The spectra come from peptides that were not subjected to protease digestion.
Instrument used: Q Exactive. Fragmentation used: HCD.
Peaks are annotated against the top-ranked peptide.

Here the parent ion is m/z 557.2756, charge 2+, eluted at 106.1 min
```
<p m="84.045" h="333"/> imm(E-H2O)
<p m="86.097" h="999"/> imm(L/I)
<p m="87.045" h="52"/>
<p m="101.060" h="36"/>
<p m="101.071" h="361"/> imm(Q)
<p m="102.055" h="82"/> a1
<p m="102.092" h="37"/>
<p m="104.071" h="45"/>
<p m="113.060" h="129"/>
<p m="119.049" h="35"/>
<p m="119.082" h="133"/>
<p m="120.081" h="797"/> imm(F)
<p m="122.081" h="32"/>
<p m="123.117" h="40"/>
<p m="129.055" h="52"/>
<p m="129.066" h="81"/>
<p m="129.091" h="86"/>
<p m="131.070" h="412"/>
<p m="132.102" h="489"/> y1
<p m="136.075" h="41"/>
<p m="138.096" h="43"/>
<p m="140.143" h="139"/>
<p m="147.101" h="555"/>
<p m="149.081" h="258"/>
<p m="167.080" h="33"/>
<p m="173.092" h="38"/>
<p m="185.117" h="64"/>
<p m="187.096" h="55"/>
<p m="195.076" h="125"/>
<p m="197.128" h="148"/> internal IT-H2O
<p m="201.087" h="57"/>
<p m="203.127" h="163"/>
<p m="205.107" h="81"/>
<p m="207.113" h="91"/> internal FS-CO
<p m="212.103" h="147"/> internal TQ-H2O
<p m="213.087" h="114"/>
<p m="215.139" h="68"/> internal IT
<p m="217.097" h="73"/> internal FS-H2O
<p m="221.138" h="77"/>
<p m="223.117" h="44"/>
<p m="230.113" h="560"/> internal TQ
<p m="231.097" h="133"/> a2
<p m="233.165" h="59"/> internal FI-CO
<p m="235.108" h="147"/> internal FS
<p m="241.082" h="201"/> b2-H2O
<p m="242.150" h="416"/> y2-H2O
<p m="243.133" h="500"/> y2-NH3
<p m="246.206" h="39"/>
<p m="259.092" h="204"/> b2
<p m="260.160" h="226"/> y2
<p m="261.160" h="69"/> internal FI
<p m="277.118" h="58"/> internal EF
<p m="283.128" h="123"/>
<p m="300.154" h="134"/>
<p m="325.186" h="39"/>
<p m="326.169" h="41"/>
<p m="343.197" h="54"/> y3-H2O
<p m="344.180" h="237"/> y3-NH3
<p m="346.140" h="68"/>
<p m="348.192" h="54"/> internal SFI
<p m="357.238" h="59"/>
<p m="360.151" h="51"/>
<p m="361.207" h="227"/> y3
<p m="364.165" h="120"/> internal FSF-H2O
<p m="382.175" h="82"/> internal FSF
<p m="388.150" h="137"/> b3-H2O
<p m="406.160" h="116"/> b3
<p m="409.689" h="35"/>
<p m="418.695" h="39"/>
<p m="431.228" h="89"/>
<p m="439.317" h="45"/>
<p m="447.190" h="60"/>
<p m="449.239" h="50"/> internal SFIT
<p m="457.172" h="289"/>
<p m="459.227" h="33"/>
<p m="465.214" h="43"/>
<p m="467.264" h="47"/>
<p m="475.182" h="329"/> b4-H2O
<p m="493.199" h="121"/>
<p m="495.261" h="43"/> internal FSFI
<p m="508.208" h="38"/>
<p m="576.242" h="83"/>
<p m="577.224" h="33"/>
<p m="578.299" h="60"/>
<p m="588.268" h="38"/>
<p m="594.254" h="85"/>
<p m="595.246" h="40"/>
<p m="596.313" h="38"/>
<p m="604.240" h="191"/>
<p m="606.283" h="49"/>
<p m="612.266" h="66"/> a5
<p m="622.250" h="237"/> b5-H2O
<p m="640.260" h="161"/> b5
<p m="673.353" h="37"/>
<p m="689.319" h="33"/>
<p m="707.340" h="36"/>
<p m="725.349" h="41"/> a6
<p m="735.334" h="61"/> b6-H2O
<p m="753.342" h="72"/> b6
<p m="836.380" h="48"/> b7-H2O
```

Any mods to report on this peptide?
No, none.

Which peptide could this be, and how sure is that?
EEFSFITQL
Est. probability: 99%

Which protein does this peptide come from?
Sphingomyelin phosphodiesterase 3 (SMPD3, Q9NY59), residues 625 to 633.

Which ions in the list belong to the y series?
y1, y2 and y3.